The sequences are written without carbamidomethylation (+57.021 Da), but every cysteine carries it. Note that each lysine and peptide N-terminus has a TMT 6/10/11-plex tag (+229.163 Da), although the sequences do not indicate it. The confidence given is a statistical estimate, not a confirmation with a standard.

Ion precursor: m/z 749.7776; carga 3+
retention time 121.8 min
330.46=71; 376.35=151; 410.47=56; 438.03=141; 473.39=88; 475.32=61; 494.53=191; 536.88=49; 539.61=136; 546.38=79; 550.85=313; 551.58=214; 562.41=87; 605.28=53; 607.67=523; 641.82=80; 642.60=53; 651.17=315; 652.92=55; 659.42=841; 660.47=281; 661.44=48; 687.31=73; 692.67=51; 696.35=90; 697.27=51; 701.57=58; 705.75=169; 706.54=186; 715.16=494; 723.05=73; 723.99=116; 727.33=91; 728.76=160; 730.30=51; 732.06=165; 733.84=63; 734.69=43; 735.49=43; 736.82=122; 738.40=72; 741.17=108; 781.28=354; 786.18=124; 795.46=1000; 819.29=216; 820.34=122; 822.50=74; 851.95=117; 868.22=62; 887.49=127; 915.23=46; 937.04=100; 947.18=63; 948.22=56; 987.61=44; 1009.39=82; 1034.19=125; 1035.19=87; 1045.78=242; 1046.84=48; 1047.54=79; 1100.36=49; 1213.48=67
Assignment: SKAELLLSQCPWK - 99%
Calculated mass: 2246.3065 Da
Precursor error: +2.0 ppm
Intensity explained: 53%
Protein: Pre-mRNA-processing factor 40 homolog B (PRPF40B, Q6NWY9)
Stretches of unproven order: S1-E4
Peak annotations: 376.35 y1, 438.03 b4^2, 494.53 b5^2, 550.85 b6^2, 562.41 y2, 607.67 b7^2, 651.17 b8^2, 659.42 y3, 660.47 y3 iso1, 687.31 y9^2, 715.16 b9^2, 727.33 b3-18, 786.18 b10-18^2, 795.46 b10^2, 819.29 y4, 820.34 y4 iso1, 987.61 b5

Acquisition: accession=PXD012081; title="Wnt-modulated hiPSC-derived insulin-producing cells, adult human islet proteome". Sample origin: Homo sapiens. The sample: run type: fraction series; material: hiPSC-derived pancreatic endocrine cells and adult pancreatic islets (mixed in TMT pool); extract: basic pH reversed-phase peptide fraction. Proteolysis was carried out with trypsin. Measured on Orbitrap Fusion (CID). The fragment scans are low resolution (about ±0.5 m/z).